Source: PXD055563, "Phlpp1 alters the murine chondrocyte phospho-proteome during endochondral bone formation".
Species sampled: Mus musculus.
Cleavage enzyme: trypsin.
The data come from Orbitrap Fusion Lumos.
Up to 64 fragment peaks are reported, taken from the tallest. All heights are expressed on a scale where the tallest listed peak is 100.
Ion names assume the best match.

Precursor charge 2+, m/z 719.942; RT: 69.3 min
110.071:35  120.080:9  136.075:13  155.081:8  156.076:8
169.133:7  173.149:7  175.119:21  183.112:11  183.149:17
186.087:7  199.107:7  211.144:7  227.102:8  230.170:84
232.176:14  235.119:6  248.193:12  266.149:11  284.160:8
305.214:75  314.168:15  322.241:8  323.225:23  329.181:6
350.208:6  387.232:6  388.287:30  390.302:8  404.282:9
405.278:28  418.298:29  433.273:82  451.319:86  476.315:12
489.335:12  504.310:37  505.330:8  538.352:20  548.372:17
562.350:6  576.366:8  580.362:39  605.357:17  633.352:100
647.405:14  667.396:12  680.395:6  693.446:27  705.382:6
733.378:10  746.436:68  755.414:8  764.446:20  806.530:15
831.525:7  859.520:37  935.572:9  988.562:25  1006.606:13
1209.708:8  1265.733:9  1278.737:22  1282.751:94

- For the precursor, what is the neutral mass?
  In daltons, 1437.869, from (m/z − 1.00728) × 2.

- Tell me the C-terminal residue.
  Lysine (K)

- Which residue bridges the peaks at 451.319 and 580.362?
  The spacing comes out at 129.043. That corresponds to glutamate (E), residue mass 129.043.

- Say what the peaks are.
  y1	451.319
y2	580.362
y3	693.446
y4	806.530
y5	935.572
y6	1006.606
b1	433.273
b2	504.310
b3	633.352
b4	746.436
b5	859.520
b6	988.562
y2-H2O	562.350
a1	405.278
a2	476.315
a3	605.357
a5	831.525
cleaved tag	305.214

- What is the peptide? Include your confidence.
  [+304.2071]-QAELLEK[+304.2071]
Chance of being right: 0.99

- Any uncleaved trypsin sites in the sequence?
  No missed cleavages.

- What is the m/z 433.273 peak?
  Ion: b1. m/z: 433.273. Corresponds to the first residue (Q), charge 1+.